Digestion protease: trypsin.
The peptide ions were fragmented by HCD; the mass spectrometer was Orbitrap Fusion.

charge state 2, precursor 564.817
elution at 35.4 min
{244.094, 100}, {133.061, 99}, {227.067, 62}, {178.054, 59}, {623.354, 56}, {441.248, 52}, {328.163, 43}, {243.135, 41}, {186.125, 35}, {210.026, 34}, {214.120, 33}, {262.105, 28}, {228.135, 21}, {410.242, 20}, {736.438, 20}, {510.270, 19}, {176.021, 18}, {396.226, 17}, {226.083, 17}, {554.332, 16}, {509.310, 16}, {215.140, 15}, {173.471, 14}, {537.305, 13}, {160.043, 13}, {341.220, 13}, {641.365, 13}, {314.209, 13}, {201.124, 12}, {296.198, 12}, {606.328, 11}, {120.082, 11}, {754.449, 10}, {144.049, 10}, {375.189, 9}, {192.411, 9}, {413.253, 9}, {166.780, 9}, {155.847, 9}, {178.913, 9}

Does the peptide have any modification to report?
No modification to report.

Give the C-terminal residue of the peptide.
Asparagine, symbol N.

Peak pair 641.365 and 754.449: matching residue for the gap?
It works out to 113.084, which fits leucine or isoleucine (L/I) (residue mass 113.084).

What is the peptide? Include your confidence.
- NVNLLSIIEN	99%

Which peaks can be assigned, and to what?
133.06 = y1, 186.13 = a2, 201.12 = int. LS, 214.12 = b2, 215.14 = int. IE-28, 228.14 = int. NL, 243.14 = int. IE, 244.09 = y2-18, 262.11 = y2, 296.20 = int. LLS-18, 314.21 = int. LLS, 328.16 = b3, 341.22 = int. NLL, 375.19 = y3, 413.25 = a4, 441.25 = b4, 537.31 = b5-17, 554.33 = b5, 623.35 = b6-18, 641.37 = b6, 736.44 = b7-18, 754.45 = b7